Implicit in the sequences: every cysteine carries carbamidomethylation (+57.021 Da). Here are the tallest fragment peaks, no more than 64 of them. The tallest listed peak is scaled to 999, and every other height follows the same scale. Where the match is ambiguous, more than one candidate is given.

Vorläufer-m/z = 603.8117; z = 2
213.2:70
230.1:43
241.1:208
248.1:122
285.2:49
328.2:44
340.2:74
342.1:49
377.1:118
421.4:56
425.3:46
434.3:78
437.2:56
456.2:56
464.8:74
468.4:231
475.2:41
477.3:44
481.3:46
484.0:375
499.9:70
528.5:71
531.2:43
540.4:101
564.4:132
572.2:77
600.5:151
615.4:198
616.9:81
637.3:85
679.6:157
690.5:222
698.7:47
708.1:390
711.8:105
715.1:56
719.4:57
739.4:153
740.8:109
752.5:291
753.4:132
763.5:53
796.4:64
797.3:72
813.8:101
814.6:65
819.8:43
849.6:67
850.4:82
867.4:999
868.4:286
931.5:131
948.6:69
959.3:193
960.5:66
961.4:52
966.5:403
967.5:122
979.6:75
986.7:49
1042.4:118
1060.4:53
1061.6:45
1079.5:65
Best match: [Formyl]-VLVDHFGYTK, 0.75
Precursor neutral mass: 1205.609 Da
Peak labels: y7 at 867.4; y8 at 966.5; y8 2+ at 484.0; y6 at 752.5; y7 13C at 868.4; y4 at 468.4; b2 at 241.1; y5 at 615.4; b8 at 959.3; b6 at 739.4; y6 13C at 753.4; a8 at 931.5; y2 at 248.1; y8 13C at 967.5; b9-H2O at 1042.4; y6 2+ at 377.1; y9 2+ at 540.4; y7-NH3 at 850.4; y7 2+ at 434.3; b3 at 340.2; a2 at 213.2; y8-H2O at 948.6; b8 13C at 960.5; y9 at 1079.5; b7 at 796.4; b4-H2O at 437.2; b9 at 1060.4; y2-H2O at 230.1

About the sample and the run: The material is from Homo sapiens. Sample conditions: material: blood plasma, immunodepleted of 14 abundant proteins. The digest was prepared with trypsin. The instrument in this experiment was LTQ Orbitrap Elite; ions were fragmented by CID. Fragment masses are of low resolution, good to about 0.5 m/z.